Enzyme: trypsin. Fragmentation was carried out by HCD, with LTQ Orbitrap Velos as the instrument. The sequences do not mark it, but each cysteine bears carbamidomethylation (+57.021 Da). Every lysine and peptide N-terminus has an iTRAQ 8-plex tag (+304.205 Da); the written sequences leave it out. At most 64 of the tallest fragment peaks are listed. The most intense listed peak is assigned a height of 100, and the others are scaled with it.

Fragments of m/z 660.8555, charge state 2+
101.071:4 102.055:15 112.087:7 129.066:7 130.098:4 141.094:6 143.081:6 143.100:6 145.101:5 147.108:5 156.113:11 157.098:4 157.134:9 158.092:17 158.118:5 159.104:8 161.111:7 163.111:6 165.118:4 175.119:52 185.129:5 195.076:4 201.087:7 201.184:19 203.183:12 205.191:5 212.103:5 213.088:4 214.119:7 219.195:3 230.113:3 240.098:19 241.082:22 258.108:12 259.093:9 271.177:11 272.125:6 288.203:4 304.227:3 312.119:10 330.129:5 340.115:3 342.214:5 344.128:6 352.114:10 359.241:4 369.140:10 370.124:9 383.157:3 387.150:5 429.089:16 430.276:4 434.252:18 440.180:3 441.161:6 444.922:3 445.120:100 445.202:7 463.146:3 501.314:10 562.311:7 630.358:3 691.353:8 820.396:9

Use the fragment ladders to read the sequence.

Since the precursor at m/z 660.8555 has charge 2+, its neutral mass is 1319.696 Da.

With water plus a proton (19.018) as the starting point, the y ladder from the C-terminus reads:
y1 175.119: +156.101 = R
y2 288.203: +113.084 = L/I
y3 359.241: +71.038 = A
y4 430.276: +71.035 = A
y5 501.314: +71.038 = A
y6 630.358: +129.044 = E
From the final y ion to the full peptide (MH+): 690.35 = an unread stretch

b fragments, read from the N-terminus, starting with one proton (1.007):
b1 434.252: +433.245 = E with the terminal +304.21
b2 562.311: +128.059 = Q
b3 691.353: +129.042 = E
b4 820.396: +129.043 = E

The assignment is EQEEAAALR, and calculation gives its mass as 1319.699 Da. Caveat: nothing in these steps tells L from I.

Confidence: confident
Peak annotations: 175.119 (y1) | 434.252 (b1) | 158.092 (y1-NH3) | 102.055 (imm E) | 271.177 (y2-NH3) | 369.140 (int QEE-H2O) | 312.119 (int EEA-H2O) | 501.314 (y5) | 820.396 (b4) | 691.353 (b3) | 562.311 (b2) | 112.087 (imm R-NH3) | 214.119 (int AAA) | 272.125 (int EAA) | 342.214 (y3-NH3) | 330.129 (int EEA) | 387.150 (int QEE) | 359.241 (y3) | 430.276 (y4) | 288.203 (y2) | 101.071 (imm Q) | 630.358 (y6)